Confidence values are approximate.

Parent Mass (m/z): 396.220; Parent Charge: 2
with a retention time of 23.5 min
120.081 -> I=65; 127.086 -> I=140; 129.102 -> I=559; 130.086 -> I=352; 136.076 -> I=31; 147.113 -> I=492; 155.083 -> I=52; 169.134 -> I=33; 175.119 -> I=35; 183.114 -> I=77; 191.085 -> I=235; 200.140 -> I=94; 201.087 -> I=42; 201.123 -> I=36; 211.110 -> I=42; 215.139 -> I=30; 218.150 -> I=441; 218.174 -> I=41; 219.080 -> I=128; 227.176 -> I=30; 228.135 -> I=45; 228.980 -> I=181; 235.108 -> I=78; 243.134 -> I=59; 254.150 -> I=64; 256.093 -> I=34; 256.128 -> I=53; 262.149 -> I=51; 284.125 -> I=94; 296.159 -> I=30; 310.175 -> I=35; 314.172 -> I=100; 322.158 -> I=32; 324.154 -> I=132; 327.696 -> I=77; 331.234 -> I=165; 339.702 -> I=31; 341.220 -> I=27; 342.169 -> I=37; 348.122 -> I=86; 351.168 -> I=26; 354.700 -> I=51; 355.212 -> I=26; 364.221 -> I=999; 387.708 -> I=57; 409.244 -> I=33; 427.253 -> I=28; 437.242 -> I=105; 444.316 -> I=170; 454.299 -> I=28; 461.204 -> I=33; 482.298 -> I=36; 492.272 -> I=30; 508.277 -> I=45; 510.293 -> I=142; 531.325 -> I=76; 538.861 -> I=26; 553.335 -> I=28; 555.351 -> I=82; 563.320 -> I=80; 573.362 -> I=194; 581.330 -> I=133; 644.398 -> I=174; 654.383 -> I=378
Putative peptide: AM(ox)ELLAK (secure)
Modifications: oxidation on M2 | Formula: C34H62N8O11S | Bonds covered: 5 of 6 | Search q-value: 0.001 | Measured neutral mass: 790.425 Da
Marked peaks:
| m/z | ion |
|---|---|
| 147.113 | y1 |
| 218.150 | y2 |
| 331.234 | y3 |
| 444.316 | y4 |
| 573.362 | y5 |
| 219.080 | b2 |
| 348.122 | b3 |
| 461.204 | b4 |
| 129.102 | y1-H2O |
| 130.086 | y1-NH3 |
| 200.140 | y2-H2O |
| 201.123 | y2-NH3 |
| 555.351 | y5-H2O |
| 155.083 | b2-CH4SO |
| 284.125 | b3-CH4SO |
| 510.293 | b5-CH4SO |
| 581.330 | b6-CH4SO |
| 191.085 | a2 |
| 364.221 | precursor-CH4SO(2+) |
| 387.708 | precursor-NH3(2+) |
| 427.253 | int ELLA |

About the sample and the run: Experimental condition: organism: Metallosphaera javensis and Candidatus Micrarchaeota ARM-1; material: whole cells; treatment: co-culture with symbiont ARM-1. The proteins underwent trypsin digestion. Setup: Orbitrap Exploris 480, HCD.